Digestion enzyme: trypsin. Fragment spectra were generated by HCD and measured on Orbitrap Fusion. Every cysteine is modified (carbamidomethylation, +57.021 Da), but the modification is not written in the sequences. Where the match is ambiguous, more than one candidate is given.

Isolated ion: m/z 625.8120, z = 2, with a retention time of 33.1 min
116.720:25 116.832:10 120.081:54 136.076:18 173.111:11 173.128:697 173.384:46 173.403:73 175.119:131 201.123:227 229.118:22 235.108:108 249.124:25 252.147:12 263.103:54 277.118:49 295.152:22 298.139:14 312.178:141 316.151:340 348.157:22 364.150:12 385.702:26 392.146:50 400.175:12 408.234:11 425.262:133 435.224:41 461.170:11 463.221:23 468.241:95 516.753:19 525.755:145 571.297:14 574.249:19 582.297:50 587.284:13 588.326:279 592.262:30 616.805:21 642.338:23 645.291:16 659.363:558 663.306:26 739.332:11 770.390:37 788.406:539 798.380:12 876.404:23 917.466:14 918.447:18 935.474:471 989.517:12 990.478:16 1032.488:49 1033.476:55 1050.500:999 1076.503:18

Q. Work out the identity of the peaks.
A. y1 +R 175.119; y2 +H 312.178; y3 +L 425.262; y4 +Y 588.326; y5 +A 659.363; y6 +E 788.406; y7 +F 935.474; y7^2 468.241; y8 +D 1050.500; y8^2 525.755; y9^2 +L 582.297; b2 +SL 201.123; b3 +D 316.151; b4 +F 463.221; b5 +E 592.262; b9 1076.503; y2-NH3 295.152; y3-NH3 408.234; y4-NH3 571.297; y5-NH3 642.338; y6-H2O 770.390; y6-H2O^2 385.702; y7-H2O 917.466; y7-NH3 918.447; y8-H2O 1032.488; y8-NH3 1033.476; y8-H2O^2 516.753; b3-H2O 298.139; b5-H2O 574.249; b6-H2O 645.291; a2 173.128; a4 435.224; prec-H2O^2 616.805; int(LD) 229.118; int(AY) 235.108; int(FE-CO) 249.124; int(DF) 263.103; int(FE) 277.118; int(FEA) 348.157; int(EAY) 364.150; int(DFE) 392.146; Imm-F 120.081; Imm-Y 136.076

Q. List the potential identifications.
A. SLDFEAYLHR (prob. 99%)

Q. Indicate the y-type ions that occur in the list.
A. y1, y2, y3, y4, y5, y6, y7, y8 and y9.

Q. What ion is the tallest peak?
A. Assignment for m/z 1050.500: y8, i.e. the last 8 residues (DFEAYLHR), charge 1+.